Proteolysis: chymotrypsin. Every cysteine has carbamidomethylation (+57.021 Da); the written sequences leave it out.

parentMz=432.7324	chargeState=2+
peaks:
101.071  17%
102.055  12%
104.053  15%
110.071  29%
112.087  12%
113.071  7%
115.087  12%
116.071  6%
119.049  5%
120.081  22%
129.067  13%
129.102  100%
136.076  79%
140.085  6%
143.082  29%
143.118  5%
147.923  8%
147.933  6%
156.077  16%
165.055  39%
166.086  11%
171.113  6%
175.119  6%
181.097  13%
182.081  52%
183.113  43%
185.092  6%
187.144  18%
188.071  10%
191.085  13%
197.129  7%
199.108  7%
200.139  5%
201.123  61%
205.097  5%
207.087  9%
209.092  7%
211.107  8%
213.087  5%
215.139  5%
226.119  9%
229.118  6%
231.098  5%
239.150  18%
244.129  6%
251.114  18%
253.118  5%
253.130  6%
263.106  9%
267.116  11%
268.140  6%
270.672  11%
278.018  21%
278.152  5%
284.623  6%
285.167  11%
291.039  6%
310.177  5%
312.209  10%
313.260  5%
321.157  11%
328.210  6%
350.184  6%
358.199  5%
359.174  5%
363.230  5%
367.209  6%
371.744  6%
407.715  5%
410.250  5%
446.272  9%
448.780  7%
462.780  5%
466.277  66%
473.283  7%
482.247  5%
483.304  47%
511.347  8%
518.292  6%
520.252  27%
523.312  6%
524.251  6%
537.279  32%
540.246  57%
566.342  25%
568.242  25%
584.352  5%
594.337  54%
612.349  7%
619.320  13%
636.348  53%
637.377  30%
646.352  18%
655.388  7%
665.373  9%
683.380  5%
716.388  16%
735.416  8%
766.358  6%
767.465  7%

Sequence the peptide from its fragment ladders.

Given a precursor m/z of 432.7324 and a charge of 2+, the neutral mass equals 863.450 Da.

y series read C-terminus first; origin at water plus a proton (19.018):
y1 182.081: +163.063 = Y
y2 253.118: +71.037 = A
y4 537.279: +284.161 = tentatively Q + R, order unknown
y5 636.348: +99.069 = V
y6 735.416: +99.068 = V
From the last y ion to the intact peptide (MH+): 129.04 = E

Stepping through the b ions from the N-terminus, beginning from a proton (1.007):
b2 229.118: +228.111 = tentatively D + L/I, or E + V, or M + P, order unknown
b ion 612.349: +383.231 = a gap that this step does not resolve
b ion 683.380: +71.031 = A
Step from the last b ion to MH+ less water: 163.07 = Y

These singly charged ions give only part of the sequence: EVV[284.161 Da]AY.

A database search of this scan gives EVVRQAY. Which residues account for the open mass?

- RQ: calculated 284.160, observed 284.161
Calculated mass 863.450 Da; observed 863.450 Da.

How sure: 0.99
Ions assigned: y1 at 182.081; y2 at 253.118; y4 at 537.279; y5 at 636.348; y6 at 735.416; b2 at 229.118; b5 at 612.349; b6 at 683.380; y4-NH3 at 520.252; y5-NH3 at 619.320; b2-H2O at 211.107; b3-H2O at 310.177; b4-H2O at 466.277; b5-H2O at 594.337; b6-H2O at 665.373; a1 at 102.055; a2 at 201.123; a5 at 584.352; a6 at 655.388; internal VVRQ at 483.304; imm Q at 101.071; imm R-NH3 at 112.087; imm Y at 136.076